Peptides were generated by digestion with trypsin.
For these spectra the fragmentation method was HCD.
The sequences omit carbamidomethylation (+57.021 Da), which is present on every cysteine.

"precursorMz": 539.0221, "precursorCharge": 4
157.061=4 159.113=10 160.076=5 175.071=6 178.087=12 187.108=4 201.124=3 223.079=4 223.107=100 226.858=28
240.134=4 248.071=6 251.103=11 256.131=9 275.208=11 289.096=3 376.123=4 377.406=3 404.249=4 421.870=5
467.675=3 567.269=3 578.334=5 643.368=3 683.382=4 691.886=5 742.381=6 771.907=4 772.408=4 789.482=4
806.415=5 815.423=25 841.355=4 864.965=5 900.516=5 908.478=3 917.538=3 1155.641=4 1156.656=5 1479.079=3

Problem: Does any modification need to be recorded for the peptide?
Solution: The answer is no.

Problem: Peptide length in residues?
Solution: The peptide has 19 residues.

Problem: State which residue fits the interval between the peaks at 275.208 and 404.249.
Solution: Difference 129.041, in line with glutamate (E) (residue mass 129.043).

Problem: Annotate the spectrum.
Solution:
- 275.208: y2 +KK
- 404.249: y3 +E
- 789.482: y7
- 917.538: y8 +Q
- 1155.641: y10 +TH
- 578.334: y10^2
- 691.886: y12^2 +QV
- 771.907: y13^2 +C
- 815.423: y14^2 +S
- 864.965: y15^2 +V
- 908.478: y16^2 +S
- 251.103: b2 +SY
- 900.516: y8-NH3
- 683.382: y12-NH3^2
- 806.415: y14-H2O^2
- 223.107: a2
- 157.061: internal SS-H2O
- 159.113: internal SV-CO
- 175.071: internal SS
- 187.108: internal SV
- 201.124: internal VT
- 248.071: internal SC
- 289.096: internal CQ
- 772.408: y13^2 13C

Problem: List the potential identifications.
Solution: SYSSVSCQVTHQGKTVEKK
Estimated confidence: almost certain, 99%
Alternative assignments: none found

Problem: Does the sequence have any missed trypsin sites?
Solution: 2, C-terminal to K14 and K18.

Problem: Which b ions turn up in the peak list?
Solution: b2.

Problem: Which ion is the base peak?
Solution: You are looking at a2 at m/z 223.107, which corresponds to the first 2 residues (SY), charge 1+, minus CO.

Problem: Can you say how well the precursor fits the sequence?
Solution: +0.5 ppm, based on a calculated m/z of 539.0218.